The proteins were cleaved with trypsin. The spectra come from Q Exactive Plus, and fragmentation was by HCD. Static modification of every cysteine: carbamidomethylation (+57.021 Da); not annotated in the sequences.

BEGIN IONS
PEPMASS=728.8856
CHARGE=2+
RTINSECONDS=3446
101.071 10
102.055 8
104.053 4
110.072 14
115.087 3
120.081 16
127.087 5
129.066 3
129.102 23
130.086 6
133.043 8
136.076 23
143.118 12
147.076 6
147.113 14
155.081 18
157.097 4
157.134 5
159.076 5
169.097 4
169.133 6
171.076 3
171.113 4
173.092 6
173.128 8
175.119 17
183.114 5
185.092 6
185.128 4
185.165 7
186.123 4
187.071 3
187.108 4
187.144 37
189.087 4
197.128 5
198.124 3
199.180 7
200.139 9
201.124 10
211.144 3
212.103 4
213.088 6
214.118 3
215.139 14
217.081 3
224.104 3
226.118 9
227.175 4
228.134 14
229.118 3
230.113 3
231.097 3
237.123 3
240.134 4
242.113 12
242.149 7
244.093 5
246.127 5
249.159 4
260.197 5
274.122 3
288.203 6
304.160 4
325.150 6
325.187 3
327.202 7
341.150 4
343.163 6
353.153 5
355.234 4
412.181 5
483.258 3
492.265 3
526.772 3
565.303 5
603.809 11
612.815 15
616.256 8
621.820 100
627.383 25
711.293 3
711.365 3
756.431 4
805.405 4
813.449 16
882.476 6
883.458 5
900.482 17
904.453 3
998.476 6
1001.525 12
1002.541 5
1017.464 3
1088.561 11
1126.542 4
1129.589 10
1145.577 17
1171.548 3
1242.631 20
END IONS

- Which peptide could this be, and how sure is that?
  1. TLPGSTSGEPLLER (confidence 99%)

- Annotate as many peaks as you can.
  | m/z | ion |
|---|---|
| 621.820 | y12++ |
| 187.144 | a2 |
| 627.383 | y5 |
| 1242.631 | y12 |
| 900.482 | y8 |
| 1145.577 | y11 |
| 175.119 | y1 |
| 813.449 | y7 |
| 612.815 | y12-H2O++ |
| 215.139 | b2 |
| 1001.525 | y9 |
| 242.113 | int(PGS) |
| 1088.561 | y10 |
| 102.055 | Imm-E |
| 343.163 | int(PGST) |
| 882.476 | y8-H2O |
| 197.128 | b2-H2O |
| 883.458 | y8-NH3 |
| 756.431 | y6 |
| 304.160 | y2 |
| 224.104 | int(PGS-H2O) |
| 492.265 | y9-H2O++ |

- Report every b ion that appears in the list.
  b2.